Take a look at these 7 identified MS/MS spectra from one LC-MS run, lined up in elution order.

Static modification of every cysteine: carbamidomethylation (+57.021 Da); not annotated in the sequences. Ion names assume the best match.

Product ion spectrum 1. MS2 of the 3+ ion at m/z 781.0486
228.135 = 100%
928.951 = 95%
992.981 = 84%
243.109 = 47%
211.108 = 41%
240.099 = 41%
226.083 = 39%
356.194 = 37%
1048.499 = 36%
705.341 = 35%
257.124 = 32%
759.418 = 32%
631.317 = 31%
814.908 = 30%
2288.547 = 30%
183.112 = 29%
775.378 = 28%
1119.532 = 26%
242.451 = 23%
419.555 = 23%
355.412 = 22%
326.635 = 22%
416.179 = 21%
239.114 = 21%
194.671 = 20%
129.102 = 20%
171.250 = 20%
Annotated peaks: 129.102 = y1-H2O, 211.108 = b2-NH3, 228.135 = b2, 243.109 = NQ internal, 257.124 = QQ internal, 356.194 = b3, 631.317 = y5, 759.418 = y6, 814.908 = y13++, 928.951 = y15++, 992.981 = y16++, 1048.499 = y17-NH3++
Call: LNQQNNQQQEELNKQNNQK with an M+1 precursor
Est. probability: 0.90
Modified residues: none
Protein: Uncharacterized protein (DDB_G0274265, Q86AU2)
Protein positions: 245-263
Residues whose order the peaks leave open: L1-N2, Q7-N13, Q15-K19

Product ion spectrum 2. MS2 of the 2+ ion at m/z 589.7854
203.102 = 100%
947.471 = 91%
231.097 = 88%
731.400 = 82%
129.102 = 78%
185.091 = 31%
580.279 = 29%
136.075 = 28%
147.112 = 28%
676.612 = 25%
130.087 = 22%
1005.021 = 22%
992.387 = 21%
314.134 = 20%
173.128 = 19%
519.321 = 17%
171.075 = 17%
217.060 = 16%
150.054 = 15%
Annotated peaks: 129.102 = y1-H2O, 130.087 = y1-NH3, 147.112 = y1, 203.102 = a2, 231.097 = b2, 314.134 = SEP internal, 519.321 = y5, 580.279 = prec-H2O++, 731.400 = y7, 947.471 = y9
Call: TESEPDTLSAK with an M+1 precursor
Est. probability: 0.85
Modified residues: none
Protein: Probable importin-5 homolog (DDB_G0291650, Q54EW3)
Protein positions: 736-746
Residues whose order the peaks leave open: T1-E2, S3-E4, P5-D6, T7-A10

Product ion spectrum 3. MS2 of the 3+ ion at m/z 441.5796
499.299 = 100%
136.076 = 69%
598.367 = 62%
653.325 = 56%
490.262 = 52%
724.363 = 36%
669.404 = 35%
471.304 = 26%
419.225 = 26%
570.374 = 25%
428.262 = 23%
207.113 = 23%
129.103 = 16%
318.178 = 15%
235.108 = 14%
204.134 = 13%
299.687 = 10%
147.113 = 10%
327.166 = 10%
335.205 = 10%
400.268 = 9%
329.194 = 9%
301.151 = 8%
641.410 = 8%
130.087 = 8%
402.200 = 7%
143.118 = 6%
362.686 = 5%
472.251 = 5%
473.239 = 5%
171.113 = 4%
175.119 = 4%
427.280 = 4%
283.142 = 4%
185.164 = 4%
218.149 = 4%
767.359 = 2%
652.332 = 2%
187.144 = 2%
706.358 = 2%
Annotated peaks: 129.103 = y1-H2O, 130.087 = y1-NH3, 136.076 = imm(Y), 143.118 = AV-CO internal, 147.113 = y1, 171.113 = AV internal, 204.134 = y2, 207.113 = AY-CO internal, 235.108 = AY internal, 299.687 = b6++, 301.151 = y3-NH3, 318.178 = y3, 327.166 = y6++, 329.194 = b3, 335.205 = b7++, 362.686 = y7++, 400.268 = a4, 402.200 = y4-NH3, 419.225 = y4, 428.262 = b4, 471.304 = a5, 472.251 = y5-H2O, 473.239 = y5-NH3, 490.262 = y5, 499.299 = b5, 570.374 = a6, 598.367 = b6, 641.410 = a7, 653.325 = y6, 669.404 = b7, 706.358 = y7-H2O, 724.363 = y7
Call: RTAVAVAYATNGK with an M+1 precursor
Est. probability: 0.99
Modified residues: none
Protein: Small ribosomal subunit protein uS9 (rps16, Q54Q51)
Protein positions: 18-30
Residues whose order the peaks leave open: R1-A3

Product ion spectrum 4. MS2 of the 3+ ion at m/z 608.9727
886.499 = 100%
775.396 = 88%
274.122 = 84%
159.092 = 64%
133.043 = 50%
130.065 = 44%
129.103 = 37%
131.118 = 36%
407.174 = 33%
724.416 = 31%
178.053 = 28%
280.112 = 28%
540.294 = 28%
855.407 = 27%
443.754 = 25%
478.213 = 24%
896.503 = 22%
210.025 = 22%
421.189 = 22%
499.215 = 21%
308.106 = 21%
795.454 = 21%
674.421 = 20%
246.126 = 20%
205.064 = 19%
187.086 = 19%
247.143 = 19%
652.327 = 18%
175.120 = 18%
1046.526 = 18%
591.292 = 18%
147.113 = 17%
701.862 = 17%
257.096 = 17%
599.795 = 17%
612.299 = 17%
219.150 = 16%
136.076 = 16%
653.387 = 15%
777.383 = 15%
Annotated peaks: 129.103 = y1-H2O, 133.043 = imm(C(cam)), 147.113 = y1, 159.092 = imm(W), 219.150 = FV-CO internal, 246.126 = a2, 247.143 = FV internal, 274.122 = b2, 280.112 = CF-CO internal, 308.106 = CF internal, 407.174 = CFV internal, 421.189 = b3, 443.754 = y8++, 478.213 = CFVA internal, 499.215 = PDTAN internal, 591.292 = b5, 612.299 = PDTANI internal, 652.327 = y11++, 674.421 = y6, 701.862 = y12++, 775.396 = y13++, 777.383 = b6, 855.407 = y14++, 886.499 = y8, 1046.526 = y9
Call: ICFVAWCPDTANIKK with an M+2 precursor
Est. probability: 0.99
Modified residues: only the fixed ones
Protein: Cofilin-1A (cofA, P0DJ26)
Protein positions: 81-95
Residues whose order the peaks leave open: P8-D9, T10-K14

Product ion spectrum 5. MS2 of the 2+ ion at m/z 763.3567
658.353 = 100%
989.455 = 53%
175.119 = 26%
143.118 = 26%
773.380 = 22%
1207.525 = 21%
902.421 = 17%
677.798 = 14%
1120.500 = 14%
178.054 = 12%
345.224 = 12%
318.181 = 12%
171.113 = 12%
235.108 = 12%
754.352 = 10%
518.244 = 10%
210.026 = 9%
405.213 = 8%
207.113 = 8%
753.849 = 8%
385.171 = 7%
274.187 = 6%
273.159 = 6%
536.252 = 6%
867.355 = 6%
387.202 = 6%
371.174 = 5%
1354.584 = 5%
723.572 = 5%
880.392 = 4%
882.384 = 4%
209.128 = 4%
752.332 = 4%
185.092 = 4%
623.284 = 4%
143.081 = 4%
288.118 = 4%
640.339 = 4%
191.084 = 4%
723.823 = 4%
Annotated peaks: 143.118 = a2, 171.113 = b2, 175.119 = y1, 185.092 = PS internal, 207.113 = FS-CO internal, 235.108 = FS internal, 274.187 = y2, 288.118 = SEA internal, 318.181 = b3, 345.224 = y3, 385.171 = PSEA internal, 387.202 = b4-H2O, 405.213 = b4, 518.244 = b5-H2O, 536.252 = b5, 623.284 = b6, 640.339 = y6-H2O, 658.353 = y6, 677.798 = y12++, 752.332 = b7, 753.849 = prec-H2O++, 754.352 = prec-H2O++ M+1, 773.380 = y7, 867.355 = b8, 902.421 = y8, 989.455 = y9, 1120.500 = y10, 1207.525 = y11, 1354.584 = y12
Call: GIFSMSEDPSEAVR with an M+1 precursor
Est. probability: 0.99
Modified residues: none
Protein: Transportin (tnpo, Q55CQ7)
Protein positions: 217-230
Residues whose order the peaks leave open: G1-I2, P9-E11

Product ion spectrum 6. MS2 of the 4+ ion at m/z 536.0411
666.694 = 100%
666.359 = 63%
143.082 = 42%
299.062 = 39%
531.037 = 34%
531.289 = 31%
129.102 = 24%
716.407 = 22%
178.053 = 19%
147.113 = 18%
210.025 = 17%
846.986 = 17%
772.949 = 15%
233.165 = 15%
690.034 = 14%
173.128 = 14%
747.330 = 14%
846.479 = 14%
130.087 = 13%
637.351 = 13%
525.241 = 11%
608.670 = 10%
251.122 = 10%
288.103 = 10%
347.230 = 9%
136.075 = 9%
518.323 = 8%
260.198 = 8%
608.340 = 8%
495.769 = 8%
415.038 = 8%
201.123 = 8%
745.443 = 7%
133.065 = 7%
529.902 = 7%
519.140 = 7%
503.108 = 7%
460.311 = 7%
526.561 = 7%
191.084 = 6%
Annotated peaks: 129.102 = y1-H2O, 130.087 = y1-NH3, 143.082 = b2, 147.113 = y1, 173.128 = IS-CO internal, 201.123 = IS internal, 260.198 = y2, 347.230 = y3, 460.311 = y4, 531.037 = prec-H2O++++, 531.289 = prec-NH3++++, 608.340 = y16+++, 608.670 = y16+++ M+1, 637.351 = y17+++, 666.359 = y18+++, 666.694 = y18+++ M+1, 690.034 = y19+++, 716.407 = y13++, 745.443 = y7, 772.949 = y14++, 846.479 = y15++, 846.986 = y15++ M+1
Call: AASSMFISLDKDKDGIISIK with an M+2 precursor
Est. probability: 0.99
Modified residues: none
Protein: Calcium-binding protein A (cbpA, P42529)
Protein positions: 44-63
Residues whose order the peaks leave open: S8-K13, D14-I16

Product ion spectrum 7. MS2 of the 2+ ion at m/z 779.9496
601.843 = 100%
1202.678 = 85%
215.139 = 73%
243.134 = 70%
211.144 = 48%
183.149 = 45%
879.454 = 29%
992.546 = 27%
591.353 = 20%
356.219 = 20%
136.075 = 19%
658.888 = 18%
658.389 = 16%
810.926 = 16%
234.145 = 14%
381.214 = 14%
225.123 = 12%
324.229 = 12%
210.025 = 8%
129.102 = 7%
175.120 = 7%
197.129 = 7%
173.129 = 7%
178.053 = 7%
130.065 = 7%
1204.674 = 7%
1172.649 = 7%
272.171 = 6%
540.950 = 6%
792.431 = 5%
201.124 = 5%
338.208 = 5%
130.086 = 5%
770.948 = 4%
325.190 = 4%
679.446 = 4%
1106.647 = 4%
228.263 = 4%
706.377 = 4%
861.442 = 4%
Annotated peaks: 129.102 = y1-H2O, 130.086 = y1-NH3, 173.129 = LS-CO internal, 183.149 = IP-CO internal, 201.124 = LS internal, 211.144 = IP internal, 215.139 = a2, 225.123 = b2-H2O, 234.145 = y2, 243.134 = b2, 324.229 = IIP internal, 325.190 = NPL internal, 338.208 = b3-H2O, 356.219 = b3, 381.214 = y3, 591.353 = y5, 601.843 = y11++, 658.389 = y12++, 658.888 = y12++ M+1, 679.446 = b6, 770.948 = prec-NH3++, 792.431 = y7, 861.442 = y8-H2O, 879.454 = y8, 992.546 = y9, 1202.678 = y11
Call: EIIPLLSSNPLFSK with an M+1 precursor
Est. probability: 0.99
Modified residues: none
Protein: Uncharacterized protein (DDB_G0279039, Q54XC9)
Protein positions: 5-18
Residues whose order the peaks leave open: E1-I2, P4-L5, S8-N9, P10-L11, S13-K14

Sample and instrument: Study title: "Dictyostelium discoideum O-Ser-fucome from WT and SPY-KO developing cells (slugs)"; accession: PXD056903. Source species: Dictyostelium discoideum. Anti-FOS antibody bead immunoprecipitation from CHAPS lysate, elution with methylfucoside in urea, reduction, alkylation, LysC/trypsin digestion, C18 cleanup; nanoLC 75 min gradient, Q Exactive Plus, stepped HCD, top 20. Recorded for this sample: strain: AX3; genotype: wild type; treatment: immunoprecipitation with anti-O-Ser-fucose antibody; extract: anti-FOS immunoprecipitate. The peptides come from proteins digested with trypsin. Peptides were fragmented with HCD and the spectra were recorded on Q Exactive Plus.